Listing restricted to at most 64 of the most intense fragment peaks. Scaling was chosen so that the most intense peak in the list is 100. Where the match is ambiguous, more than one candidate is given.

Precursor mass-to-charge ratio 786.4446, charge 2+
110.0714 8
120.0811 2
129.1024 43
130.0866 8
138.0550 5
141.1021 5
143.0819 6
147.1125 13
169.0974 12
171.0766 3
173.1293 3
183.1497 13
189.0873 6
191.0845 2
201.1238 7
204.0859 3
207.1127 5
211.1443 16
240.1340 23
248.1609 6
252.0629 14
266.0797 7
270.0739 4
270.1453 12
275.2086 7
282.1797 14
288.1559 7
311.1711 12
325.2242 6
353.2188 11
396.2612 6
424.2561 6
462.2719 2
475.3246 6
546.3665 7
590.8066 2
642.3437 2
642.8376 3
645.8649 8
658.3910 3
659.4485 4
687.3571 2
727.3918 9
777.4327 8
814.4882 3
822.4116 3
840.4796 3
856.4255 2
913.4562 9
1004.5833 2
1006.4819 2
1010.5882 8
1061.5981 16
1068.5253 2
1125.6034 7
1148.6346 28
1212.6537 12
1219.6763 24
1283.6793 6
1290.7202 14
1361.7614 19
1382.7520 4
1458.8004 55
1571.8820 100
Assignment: LPAAASGDMVLATVKK
Assignment confidence: 99%
Modifications: none; Monoisotopic mass: 1570.8753 Da; Precursor mass error: -0.4 ppm; Intensity explained: 76%; Backbone bonds with an ion: 12 of 15; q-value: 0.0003; Organism: Nematostella vectensis; Precursor neutral mass: 1570.875 Da; Residues whose order the peaks leave open: D8-V10, T13-V14
Fragment matches: {"129.1024": "y(1)-H2O", "130.0866": "y(1)-NH3", "141.1021": "int(PA-CO)", "143.0819": "int(AA)", "147.1125": "y(1)", "169.0974": "int(PA)", "173.1293": "int(TV-CO)", "183.1497": "a(2)", "201.1238": "int(TV)", "211.1443": "b(2)", "240.1340": "int(PAA)", "275.2086": "y(2)", "282.1797": "b(3)", "311.1711": "int(PAAA)", "325.2242": "a(4)", "353.2188": "b(4)", "396.2612": "a(5)", "424.2561": "b(5)", "475.3246": "y(4)", "546.3665": "y(5)", "645.8649": "y(13)++", "659.4485": "y(6)", "777.4327": "prec-H2O++", "913.4562": "b(10)", "1004.5833": "y(9)", "1061.5981": "y(10)", "1148.6346": "y(11)", "1219.6763": "y(12)", "1290.7202": "y(13)", "1361.7614": "y(14)", "1458.8004": "y(15)", "1571.8820": "prec"}

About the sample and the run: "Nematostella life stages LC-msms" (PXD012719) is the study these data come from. Organism of origin: Nematostella vectensis. enzyme=trypsin. Acquired on Q Exactive. Note that fragments of known charge are reported as if singly charged.